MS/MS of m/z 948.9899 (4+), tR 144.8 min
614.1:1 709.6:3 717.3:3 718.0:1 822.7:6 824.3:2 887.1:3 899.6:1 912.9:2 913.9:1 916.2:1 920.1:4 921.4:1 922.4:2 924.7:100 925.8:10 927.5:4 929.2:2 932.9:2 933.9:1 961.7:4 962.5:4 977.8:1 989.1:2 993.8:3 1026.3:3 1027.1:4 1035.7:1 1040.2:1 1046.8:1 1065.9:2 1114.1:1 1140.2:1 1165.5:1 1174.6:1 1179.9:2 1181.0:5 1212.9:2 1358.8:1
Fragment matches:
717.3	y4
961.7	y6
709.6	y8 2+
822.7	y10 2+
887.1	y11 2+
927.5	b15 2+
962.5	b16-H3PO4 2+
993.8	b23-H3PO4 3+
924.7	p-H3PO4 4+
Candidates:
1. [TMT6plex]-EAELTPENIAAAREES[Phospho]EPEVK[TMT6plex]EDVIEK[TMT6plex] [70%]
2. [TMT6plex]-EAELT[Phospho]PENIAAAREESEPEVK[TMT6plex]EDVIEK[TMT6plex] [20%]
Localization is not certain.
Source protein: Microtubule-associated protein 1A (Map1a, Q9QYR6); Taxon: Mus musculus; Precursor neutral mass: 3791.930 Da

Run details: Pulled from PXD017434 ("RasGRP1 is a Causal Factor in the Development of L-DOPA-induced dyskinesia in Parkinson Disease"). The sample was obtained from Mus musculus. The study asks how striatal RasGRP1 contributes to L-DOPA-induced dyskinesia in a 6-hydroxydopamine lesioned mouse model of Parkinson disease. Striatum from wild type and RasGRP1 knockout mice treated with L-DOPA was analysed by TMT-labelled phosphoproteomics, with both genotypes multiplexed in each plex. The protease used was trypsin. Peptides were fragmented with CID and the spectra were recorded on Orbitrap Fusion. The fragment scans are low resolution (about ±0.5 m/z).